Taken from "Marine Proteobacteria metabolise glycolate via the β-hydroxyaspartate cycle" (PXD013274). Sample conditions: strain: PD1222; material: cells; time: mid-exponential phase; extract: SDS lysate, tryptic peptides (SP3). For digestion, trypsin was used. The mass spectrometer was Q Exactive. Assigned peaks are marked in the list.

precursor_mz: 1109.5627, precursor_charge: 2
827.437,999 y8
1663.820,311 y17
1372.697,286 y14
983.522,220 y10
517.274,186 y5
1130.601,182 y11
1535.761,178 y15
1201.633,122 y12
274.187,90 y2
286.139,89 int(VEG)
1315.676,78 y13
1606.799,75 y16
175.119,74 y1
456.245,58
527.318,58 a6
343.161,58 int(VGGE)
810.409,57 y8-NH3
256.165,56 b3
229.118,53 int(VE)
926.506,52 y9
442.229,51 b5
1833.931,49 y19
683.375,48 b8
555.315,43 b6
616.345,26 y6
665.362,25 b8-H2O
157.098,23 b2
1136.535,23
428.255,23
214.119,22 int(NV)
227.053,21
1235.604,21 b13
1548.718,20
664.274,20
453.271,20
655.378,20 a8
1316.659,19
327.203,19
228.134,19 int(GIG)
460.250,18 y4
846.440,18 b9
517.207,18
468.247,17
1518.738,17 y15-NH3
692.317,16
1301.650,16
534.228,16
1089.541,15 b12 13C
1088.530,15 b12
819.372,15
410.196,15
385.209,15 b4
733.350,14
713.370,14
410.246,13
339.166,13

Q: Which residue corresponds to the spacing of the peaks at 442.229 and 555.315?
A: It works out to 113.086, which fits leucine or isoleucine (L/I) (residue mass 113.084).

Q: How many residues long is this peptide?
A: 23 residues.

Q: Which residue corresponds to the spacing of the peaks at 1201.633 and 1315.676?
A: The spacing comes out at 114.043. That corresponds to asparagine (N), residue mass 114.043.

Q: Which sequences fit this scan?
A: GVVEGIGAYGNAFGVPNVGGEVR - high

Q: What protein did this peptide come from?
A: Phosphoribosylformylglycinamidine synthase subunit PurL (purL, A1B943), residues 146 to 168.

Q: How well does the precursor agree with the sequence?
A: The calculated m/z equals 1109.5662; accordingly, the error equals -3.1 ppm.